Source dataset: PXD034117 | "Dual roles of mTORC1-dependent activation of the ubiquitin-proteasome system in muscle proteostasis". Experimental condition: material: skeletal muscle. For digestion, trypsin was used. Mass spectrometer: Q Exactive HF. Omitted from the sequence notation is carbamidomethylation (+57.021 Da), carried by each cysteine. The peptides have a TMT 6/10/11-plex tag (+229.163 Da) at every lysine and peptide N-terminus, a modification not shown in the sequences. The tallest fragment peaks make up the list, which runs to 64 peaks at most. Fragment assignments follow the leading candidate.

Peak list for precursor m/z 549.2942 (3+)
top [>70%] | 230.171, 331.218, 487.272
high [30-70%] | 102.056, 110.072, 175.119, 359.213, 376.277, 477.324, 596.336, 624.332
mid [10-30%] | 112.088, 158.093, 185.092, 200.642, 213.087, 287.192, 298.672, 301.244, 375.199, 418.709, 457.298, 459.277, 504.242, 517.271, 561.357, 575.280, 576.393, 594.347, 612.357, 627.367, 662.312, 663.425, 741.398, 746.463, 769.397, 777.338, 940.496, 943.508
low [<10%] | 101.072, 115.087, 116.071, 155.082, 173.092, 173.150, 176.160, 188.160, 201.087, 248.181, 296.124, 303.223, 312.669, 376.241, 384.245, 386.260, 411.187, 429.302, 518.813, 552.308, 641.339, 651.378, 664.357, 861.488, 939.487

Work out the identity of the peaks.
376.277: y1+ +K | 477.324: y2+ +T | 576.393: y3+ +V | 663.425: y4+ +S | 359.213: b1+ +E | 487.272: b2+ +Q | 624.332: b3+ +H | 312.669: b3++ | 418.709: b5++ +PD | 746.463: y5-CH4SO+ | 861.488: y6-CH4SO+ | 331.218: a1+ | 459.277: a2+ | 596.336: a3+ | 101.072: Q immonium | 102.056: E immonium | 110.072: H immonium | 230.171: whole tag

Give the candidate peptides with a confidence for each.
EQHPDM[Oxidation]SVTK, 99%

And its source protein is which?
Band 4.1-like protein 3 (Epb41l3, Q9WV92), residues 904 to 913 (other genes whose proteins hold it: 1).